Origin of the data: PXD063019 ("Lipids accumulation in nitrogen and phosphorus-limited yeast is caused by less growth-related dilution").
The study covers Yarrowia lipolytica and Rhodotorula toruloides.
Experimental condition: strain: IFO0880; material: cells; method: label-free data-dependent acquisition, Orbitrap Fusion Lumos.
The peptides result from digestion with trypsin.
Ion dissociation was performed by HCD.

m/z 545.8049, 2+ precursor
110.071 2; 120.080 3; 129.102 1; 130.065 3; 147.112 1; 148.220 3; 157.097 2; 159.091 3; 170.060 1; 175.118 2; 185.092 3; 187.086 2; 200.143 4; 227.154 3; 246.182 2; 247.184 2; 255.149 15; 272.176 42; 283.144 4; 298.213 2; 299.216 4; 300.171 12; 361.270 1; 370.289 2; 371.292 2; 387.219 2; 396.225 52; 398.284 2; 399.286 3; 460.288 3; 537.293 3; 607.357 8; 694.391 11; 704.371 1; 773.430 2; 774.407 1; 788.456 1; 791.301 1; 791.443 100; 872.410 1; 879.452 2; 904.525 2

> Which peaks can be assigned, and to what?
- y1 +R, 175.118
- y4 +TAI, 460.288
- y5 +F, 607.357
- y6 +S, 694.391
- y7 +P, 791.443
- y7++, 396.225
- y8 +L, 904.525
- b2 +WL, 300.171
- y7-H2O, 773.430
- y7-H2O++, 387.219
- a2, 272.176
- p-NH3++, 537.293
- int PS-CO, 157.097
- int PS, 185.092
- Imm-F, 120.080
- Imm-W, 159.091

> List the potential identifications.
WLPSFTAIR [99%]

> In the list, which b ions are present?
b2.

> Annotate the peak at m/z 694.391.
That peak, m/z 694.391, is y6: the last 6 residues (SFTAIR), charge 1+.

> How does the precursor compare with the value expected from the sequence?
The calculated m/z is 545.8058, so the error is -1.7 ppm.